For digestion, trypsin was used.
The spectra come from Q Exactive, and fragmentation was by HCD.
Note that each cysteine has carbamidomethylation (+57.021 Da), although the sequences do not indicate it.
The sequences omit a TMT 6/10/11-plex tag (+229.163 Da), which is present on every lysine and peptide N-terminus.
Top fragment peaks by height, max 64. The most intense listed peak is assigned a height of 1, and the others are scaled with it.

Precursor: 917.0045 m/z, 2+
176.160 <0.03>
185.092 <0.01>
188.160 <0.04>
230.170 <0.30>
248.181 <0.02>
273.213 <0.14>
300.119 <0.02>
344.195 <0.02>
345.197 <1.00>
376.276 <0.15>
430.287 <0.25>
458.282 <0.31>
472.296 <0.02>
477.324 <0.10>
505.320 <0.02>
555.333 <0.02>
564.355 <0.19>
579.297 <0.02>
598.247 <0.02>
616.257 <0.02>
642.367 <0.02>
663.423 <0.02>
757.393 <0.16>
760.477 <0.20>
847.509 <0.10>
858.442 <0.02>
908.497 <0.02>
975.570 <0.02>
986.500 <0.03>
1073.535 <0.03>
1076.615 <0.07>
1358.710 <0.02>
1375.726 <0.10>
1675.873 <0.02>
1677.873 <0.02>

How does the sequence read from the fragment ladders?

Precursor m/z = 917.0045, charge = 2+, neutral mass = 1831.994 Da.

The y ladder begins at 19.018 (water plus a proton) and is read from the C-terminus:
y1 376.276: +357.258 = K(+229.16)
y2 477.324: +101.048 = T
y3 564.355: +87.031 = S
y4 663.423: +99.068 = V
y5 760.477: +97.054 = P
y6 847.509: +87.032 = S
y7 975.570: +128.061 = Q
y8 1076.615: +101.045 = T
y? 1375.726: +299.111 = a stretch of undetermined residues
Last y ion to whole peptide (MH+): 457.28 = tentatively D + L/I, or E + V, or M + P, after taking off the terminal +229.16, order unknown

b fragments, read from the N-terminus, starting with one proton (1.007):
b1 345.197: +344.190 = D with the terminal +229.16
b2 458.282: +113.085 = L/I
b3 555.333: +97.051 = P
b4 642.367: +87.034 = S
b5 757.393: +115.026 = D
b6 858.442: +101.049 = T
b7 986.500: +128.058 = Q
b8 1073.535: +87.035 = S

Matched peptide: DIPSDTQSPVSTK. Calculated mass: 1831.993 Da. The masses do not tell L from I, so that choice is not read from the ladders.

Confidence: secure, 99%
What each peak is: 345.197 = b1, 458.282 = b2, 230.170 = intact tag, 430.287 = a2, 760.477 = y5, 564.355 = y3, 757.393 = b5, 376.276 = y1, 1375.726 = y11, 477.324 = y2, 847.509 = y6, 1076.615 = y8, 1073.535 = b8, 986.500 = b7, 908.497 = parent-NH3++, 616.257 = PSDTQS internal, 642.367 = b4, 300.119 = PSD internal, 555.333 = b3, 975.570 = y7, 858.442 = b6, 1358.710 = y11-NH3, 663.423 = y4, 185.092 = PS internal